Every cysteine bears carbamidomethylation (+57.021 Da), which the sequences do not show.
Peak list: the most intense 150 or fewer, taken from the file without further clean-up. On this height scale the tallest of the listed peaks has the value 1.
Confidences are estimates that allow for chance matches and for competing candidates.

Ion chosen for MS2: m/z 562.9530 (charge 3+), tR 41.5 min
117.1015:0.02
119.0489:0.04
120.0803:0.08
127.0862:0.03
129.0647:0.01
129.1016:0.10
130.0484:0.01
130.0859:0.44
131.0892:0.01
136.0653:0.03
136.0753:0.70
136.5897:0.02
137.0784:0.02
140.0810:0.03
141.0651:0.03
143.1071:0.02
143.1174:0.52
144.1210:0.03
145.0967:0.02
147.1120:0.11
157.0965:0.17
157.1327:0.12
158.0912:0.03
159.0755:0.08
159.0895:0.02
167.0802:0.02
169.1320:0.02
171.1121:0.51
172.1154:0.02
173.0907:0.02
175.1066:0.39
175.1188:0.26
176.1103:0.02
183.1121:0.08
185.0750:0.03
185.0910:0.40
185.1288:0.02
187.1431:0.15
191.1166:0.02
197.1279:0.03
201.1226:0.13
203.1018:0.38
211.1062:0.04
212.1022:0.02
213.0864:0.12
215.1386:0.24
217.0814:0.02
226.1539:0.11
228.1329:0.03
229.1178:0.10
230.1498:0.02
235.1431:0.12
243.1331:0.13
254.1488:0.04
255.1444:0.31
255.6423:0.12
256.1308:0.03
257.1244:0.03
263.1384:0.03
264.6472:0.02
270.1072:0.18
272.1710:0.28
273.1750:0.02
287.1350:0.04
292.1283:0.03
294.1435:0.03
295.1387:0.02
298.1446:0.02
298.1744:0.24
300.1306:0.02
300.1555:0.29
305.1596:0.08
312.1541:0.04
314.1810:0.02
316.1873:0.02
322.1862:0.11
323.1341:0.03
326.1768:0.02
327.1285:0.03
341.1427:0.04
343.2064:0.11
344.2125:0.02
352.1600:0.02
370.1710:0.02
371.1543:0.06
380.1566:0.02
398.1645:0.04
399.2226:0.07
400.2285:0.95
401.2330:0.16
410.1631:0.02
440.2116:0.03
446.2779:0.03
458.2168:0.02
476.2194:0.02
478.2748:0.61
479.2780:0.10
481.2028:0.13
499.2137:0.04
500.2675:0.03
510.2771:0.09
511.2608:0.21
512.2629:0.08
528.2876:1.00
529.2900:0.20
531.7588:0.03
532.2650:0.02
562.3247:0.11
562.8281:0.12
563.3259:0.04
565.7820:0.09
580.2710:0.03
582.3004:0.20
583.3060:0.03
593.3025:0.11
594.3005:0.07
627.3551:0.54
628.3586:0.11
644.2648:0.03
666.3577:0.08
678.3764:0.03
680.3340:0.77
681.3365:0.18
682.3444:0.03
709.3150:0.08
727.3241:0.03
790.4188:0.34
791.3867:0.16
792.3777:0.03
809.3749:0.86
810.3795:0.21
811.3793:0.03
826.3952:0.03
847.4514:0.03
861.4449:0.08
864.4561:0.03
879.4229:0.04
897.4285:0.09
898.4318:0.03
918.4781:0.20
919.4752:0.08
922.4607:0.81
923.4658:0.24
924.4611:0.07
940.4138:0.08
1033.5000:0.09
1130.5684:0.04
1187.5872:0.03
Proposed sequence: AEVLSGKESAWEAGPR (confidence 0.85)
Chemical formula: C73H115N21O25; Theoretical neutral mass: 1685.8373 Da; Error: -0.1 ppm; Explained intensity: 15%; Cleavages seen: 6 of 15; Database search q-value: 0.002; Protein's organism: Phaeocystis antarctica; Measured neutral mass: 1685.837 Da
Annotation: 400.2285 y4, 255.1444 y2-NH3, 300.1555 b3, 272.1710 y2, 175.1188 y1, 511.2608 y5-H2O, 401.2330 y4 isotope, 565.7820 y10^2, 512.2629 y5-H2O isotope, 1130.5684 y10, 500.2675 b5, 158.0912 y1-NH3, 1187.5872 y11, 256.1308 y5-H2O^2, 136.5897 y2^2, 273.1750 y2 isotope, 173.0907 a2, 159.0895 W immonium
Likely also present: TTLESDGVFR/2 at m/z 562.78, with 203.1018 b2, 316.1873 b3, 322.1862 y2, 478.2748 y4, 593.3025 y5, 680.3340 y6, 809.3749 y7, 922.4607 y8

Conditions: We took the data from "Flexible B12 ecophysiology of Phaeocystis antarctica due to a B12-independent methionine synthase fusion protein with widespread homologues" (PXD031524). The sample analysed here came from Phaeocystis antarctica. Protease: trypsin. Measured on Q Exactive.